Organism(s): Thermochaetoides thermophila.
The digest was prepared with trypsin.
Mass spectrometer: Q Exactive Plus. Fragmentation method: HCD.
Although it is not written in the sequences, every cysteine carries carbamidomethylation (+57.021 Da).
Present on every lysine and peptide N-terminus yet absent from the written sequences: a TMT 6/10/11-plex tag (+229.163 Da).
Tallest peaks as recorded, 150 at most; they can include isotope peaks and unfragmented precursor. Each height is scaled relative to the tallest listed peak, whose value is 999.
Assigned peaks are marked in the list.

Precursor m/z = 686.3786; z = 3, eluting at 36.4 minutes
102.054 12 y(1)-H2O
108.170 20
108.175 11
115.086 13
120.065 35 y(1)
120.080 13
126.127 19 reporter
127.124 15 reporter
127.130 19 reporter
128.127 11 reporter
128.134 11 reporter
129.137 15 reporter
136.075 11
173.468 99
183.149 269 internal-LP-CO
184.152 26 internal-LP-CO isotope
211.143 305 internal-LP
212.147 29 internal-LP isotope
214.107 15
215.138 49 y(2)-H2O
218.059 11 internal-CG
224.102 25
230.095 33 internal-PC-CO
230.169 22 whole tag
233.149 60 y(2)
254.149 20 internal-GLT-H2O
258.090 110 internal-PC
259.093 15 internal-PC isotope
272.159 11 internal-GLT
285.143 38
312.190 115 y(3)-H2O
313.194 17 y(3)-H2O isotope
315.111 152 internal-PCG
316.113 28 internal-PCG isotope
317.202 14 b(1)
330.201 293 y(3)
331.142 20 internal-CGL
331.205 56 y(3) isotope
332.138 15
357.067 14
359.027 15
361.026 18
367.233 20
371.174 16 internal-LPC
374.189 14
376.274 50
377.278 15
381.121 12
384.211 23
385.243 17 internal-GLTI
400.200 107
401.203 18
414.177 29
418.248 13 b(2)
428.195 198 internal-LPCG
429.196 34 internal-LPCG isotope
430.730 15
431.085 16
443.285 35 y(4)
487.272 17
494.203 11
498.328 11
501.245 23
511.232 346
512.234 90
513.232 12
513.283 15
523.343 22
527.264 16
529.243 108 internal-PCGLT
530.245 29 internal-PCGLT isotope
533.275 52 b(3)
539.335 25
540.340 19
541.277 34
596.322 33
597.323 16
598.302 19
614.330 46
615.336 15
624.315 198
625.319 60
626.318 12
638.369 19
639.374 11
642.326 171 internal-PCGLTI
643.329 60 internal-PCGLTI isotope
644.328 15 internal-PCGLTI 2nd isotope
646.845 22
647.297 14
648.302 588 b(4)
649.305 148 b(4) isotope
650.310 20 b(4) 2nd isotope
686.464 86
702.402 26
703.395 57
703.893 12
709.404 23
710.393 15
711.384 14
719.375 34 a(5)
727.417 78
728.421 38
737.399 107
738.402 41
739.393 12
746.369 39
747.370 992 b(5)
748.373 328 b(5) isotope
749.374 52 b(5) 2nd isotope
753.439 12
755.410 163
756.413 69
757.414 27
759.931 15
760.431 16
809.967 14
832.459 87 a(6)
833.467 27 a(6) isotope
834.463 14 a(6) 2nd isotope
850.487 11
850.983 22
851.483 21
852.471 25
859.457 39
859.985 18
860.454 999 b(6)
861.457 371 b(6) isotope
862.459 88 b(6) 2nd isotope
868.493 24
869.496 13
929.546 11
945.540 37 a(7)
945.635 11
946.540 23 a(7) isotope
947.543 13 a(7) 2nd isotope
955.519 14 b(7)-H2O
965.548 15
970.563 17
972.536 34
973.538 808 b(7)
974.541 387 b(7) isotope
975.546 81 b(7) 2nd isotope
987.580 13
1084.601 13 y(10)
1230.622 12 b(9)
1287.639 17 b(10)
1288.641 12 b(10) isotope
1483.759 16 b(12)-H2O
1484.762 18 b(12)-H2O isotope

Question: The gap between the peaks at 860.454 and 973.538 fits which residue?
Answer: Observed difference: 113.084. Matching residue: leucine or isoleucine (L/I). Residue mass: 113.084.

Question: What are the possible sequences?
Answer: STDDVILPCGLTILPLT (0.90)

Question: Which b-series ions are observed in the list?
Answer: b1, b2, b3, b4, b5, b6, b7, b9 and b10.

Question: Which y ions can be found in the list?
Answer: y1, y2, y3, y4 and y10.